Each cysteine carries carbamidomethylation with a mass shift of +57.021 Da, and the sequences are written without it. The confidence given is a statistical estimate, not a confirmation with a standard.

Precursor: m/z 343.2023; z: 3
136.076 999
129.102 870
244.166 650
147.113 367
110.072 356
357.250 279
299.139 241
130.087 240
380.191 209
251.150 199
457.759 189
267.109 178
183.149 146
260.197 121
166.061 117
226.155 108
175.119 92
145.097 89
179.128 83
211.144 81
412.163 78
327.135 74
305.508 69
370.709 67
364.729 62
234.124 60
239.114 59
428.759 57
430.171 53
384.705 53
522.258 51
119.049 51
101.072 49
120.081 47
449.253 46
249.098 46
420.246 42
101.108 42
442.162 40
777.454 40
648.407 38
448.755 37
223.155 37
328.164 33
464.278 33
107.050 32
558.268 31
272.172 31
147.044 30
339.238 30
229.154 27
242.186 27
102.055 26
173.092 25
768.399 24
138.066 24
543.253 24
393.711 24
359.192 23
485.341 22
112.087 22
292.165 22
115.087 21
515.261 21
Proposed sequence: IHEYKPLK
Match probability: 99%
Other candidates: none close
Mods: none
Formula: C49H78N12O12
Theoretical neutral mass: 1026.5862 Da
Mass error: -1.1 ppm
Share of listed intensity explained: 71%
Cleavages seen: 7 of 7
Source protein: Uncharacterized protein C6orf163 (C6orf163, Q5TEZ5)
Taxon: Homo sapiens
Neutral mass: 1026.585 Da
Order not shown by the fragments: none
Matched peaks:
136.076 999 = imm(Y)
129.102 870 = y1-H2O+
244.166 650 = unassigned
147.113 367 = y1+
110.072 356 = imm(H)
357.250 279 = y3+
299.139 241 = unassigned
130.087 240 = y1-NH3+
380.191 209 = b3+
251.150 199 = b2+
457.759 189 = y7++
267.109 178 = internal HE
183.149 146 = internal PL-CO
260.197 121 = y2+
166.061 117 = unassigned
226.155 108 = internal KP
175.119 92 = unassigned
145.097 89 = unassigned
179.128 83 = y3++
211.144 81 = internal PL
412.163 78 = internal HEY-H2O
327.135 74 = unassigned
305.508 69 = y7+++
370.709 67 = unassigned
364.729 62 = unassigned
234.124 60 = unassigned
239.114 59 = internal HE-CO
428.759 57 = unassigned
430.171 53 = internal HEY
384.705 53 = b6++
522.258 51 = unassigned
119.049 51 = unassigned
101.072 49 = unassigned
120.081 47 = unassigned
449.253 46 = unassigned
249.098 46 = internal HE-H2O
420.246 42 = unassigned
101.108 42 = imm(K)
442.162 40 = unassigned
777.454 40 = y6+
648.407 38 = y5+
448.755 37 = y7-H2O++
223.155 37 = a2+
328.164 33 = unassigned
464.278 33 = unassigned
107.050 32 = unassigned
558.268 31 = internal HEYK
272.172 31 = unassigned
147.044 30 = unassigned
339.238 30 = y3-H2O+
229.154 27 = unassigned
242.186 27 = y2-H2O+
102.055 26 = imm(E)
173.092 25 = unassigned
768.399 24 = b6+
138.066 24 = unassigned
543.253 24 = b4+
393.711 24 = unassigned
359.192 23 = unassigned
485.341 22 = y4+
112.087 22 = unassigned
292.165 22 = internal YK
115.087 21 = unassigned
515.261 21 = a4+

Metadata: The material is from Homo sapiens. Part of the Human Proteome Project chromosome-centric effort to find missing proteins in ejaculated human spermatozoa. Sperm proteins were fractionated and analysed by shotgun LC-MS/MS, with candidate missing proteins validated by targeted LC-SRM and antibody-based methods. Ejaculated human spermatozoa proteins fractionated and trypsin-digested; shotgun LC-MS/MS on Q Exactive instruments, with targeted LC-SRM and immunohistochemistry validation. Experimental condition: material: ejaculated spermatozoa. The protease used was trypsin. Fragmentation technique: HCD.